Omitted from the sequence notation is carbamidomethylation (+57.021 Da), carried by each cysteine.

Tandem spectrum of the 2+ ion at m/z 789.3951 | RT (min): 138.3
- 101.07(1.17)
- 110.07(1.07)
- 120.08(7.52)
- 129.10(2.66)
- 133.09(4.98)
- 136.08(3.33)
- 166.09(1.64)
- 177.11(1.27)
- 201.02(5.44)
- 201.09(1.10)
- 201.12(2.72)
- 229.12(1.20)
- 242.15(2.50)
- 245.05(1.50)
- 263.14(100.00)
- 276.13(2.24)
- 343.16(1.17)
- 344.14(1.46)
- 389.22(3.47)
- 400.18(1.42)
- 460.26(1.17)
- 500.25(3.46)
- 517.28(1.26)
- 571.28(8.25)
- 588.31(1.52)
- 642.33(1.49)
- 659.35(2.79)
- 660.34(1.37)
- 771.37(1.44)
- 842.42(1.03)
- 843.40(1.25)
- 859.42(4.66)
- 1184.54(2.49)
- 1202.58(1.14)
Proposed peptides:
1. QFLQAAEAIDDIPF (prob. 99%)
Calculated mass: 1576.7773 Da
Error: -1.1 ppm
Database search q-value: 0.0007
Source protein: Protein disulfide-isomerase (P4HB, P07237)
Position in protein: 171-184
Organism: Homo sapiens
Precursor neutral mass: 1576.776 Da
Cleavage: one end was not made by the enzyme
Assigned peaks: 166.09 y(1), 263.14 y(2), 276.13 b(2), 389.22 b(3), 517.28 b(4), 588.31 b(5), 659.35 b(6), 859.42 b(8), 500.25 b(4)-NH3, 571.28 b(5)-NH3, 642.33 b(6)-NH3, 771.37 b(7)-NH3, 1184.54 b(11)-H2O, 101.07 a(1), 201.09 AE internal, 201.12 ID-CO internal, 229.12 ID internal, 242.15 LQ internal, 343.16 AAEA internal, 344.14 IDD internal, 400.18 QAAE internal, 460.26 FLQA internal, 120.08 Imm-F

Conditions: Species of origin: Homo sapiens. Conditions of this sample: strain: Saos-2; material: cells; extract: co-immunoprecipitate. The protease used was trypsin. Fragmentation by HCD; spectra measured on Q Exactive HF.